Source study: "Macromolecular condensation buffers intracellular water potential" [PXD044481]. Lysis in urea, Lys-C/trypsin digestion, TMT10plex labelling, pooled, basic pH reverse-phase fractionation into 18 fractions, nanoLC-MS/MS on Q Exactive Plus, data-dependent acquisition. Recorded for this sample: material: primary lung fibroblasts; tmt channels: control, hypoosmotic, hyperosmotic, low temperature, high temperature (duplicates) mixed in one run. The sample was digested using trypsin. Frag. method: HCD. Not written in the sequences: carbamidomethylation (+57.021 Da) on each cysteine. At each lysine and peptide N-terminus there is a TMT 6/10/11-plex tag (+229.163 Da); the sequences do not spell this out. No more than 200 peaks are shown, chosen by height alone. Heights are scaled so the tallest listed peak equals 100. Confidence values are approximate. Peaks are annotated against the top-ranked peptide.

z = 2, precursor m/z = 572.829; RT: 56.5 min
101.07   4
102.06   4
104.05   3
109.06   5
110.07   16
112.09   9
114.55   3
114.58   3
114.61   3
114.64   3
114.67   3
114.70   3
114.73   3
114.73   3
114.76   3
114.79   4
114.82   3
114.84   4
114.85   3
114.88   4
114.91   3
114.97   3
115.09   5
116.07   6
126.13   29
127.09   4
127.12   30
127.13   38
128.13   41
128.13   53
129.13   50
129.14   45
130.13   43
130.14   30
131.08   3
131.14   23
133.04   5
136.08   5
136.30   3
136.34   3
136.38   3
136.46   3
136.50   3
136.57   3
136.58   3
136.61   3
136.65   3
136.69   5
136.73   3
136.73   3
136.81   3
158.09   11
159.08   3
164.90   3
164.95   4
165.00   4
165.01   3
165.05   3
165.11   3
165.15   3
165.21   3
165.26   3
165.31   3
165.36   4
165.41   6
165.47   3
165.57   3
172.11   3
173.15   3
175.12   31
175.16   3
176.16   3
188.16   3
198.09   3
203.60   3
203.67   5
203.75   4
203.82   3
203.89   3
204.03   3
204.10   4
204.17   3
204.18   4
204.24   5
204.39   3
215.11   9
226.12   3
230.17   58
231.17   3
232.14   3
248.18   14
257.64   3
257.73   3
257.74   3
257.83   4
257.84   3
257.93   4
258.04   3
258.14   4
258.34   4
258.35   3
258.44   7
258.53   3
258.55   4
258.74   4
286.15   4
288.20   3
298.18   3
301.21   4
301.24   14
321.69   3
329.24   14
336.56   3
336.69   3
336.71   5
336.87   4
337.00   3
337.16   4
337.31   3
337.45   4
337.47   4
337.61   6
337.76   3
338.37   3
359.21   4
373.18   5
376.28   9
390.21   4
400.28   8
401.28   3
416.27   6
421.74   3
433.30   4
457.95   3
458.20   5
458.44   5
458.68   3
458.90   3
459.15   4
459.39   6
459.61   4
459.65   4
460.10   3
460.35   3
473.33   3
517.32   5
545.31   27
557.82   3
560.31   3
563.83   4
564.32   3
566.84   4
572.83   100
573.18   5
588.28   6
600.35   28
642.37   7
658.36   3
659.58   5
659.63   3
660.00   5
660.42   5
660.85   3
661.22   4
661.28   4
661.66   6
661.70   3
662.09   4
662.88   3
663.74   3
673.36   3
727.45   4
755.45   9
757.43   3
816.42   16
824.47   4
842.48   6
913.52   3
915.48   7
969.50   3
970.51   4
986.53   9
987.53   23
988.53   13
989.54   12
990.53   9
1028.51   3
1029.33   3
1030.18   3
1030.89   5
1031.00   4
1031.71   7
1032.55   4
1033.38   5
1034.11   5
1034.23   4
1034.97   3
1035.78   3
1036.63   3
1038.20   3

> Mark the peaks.
175.12 -> y1 +R | 232.14 -> y2 +G | 390.21 -> y4 +SA | 600.35 -> y6 +PI | 816.42 -> y8 +SE | 329.24 -> b1 +V | 416.27 -> b2 +S | 545.31 -> b3 +E | 642.37 -> b4 +P | 755.45 -> b5 +I | 842.48 -> b6 +S | 913.52 -> b7 +A | 158.09 -> y1-NH3 | 215.11 -> y2-NH3 | 286.15 -> y3-NH3 | 373.18 -> y4-NH3 | 824.47 -> b6-H2O | 301.24 -> a1 | 517.32 -> a3 | 727.45 -> a5 | 563.83 -> precursor-H2O 2+ | 572.83 -> precursor 2+ | 298.18 -> int PIS | 102.06 -> immonium E | 112.09 -> immonium R-NH3 | 230.17 -> cleaved tag | 126.13 -> reporter ion | 127.12 -> reporter ion | 127.13 -> reporter ion | 128.13 -> reporter ion | 128.13 -> reporter ion | 129.13 -> reporter ion | 129.14 -> reporter ion | 130.13 -> reporter ion | 130.14 -> reporter ion | 131.14 -> reporter ion | 231.17 -> cleaved tag isotope

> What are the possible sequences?
VSEPISAGR (confidence 98%)

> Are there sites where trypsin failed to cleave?
Missed sites: 0.

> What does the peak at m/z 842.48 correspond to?
You are looking at b6 at m/z 842.48, which corresponds to the first 6 residues (VSEPIS), charge 1+.

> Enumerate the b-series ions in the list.
b1, b2, b3, b4, b5, b6 and b7.

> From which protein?
ABI family member 3 binding protein (Abi3bp, A0A338P6S8), residues 1499 to 1507.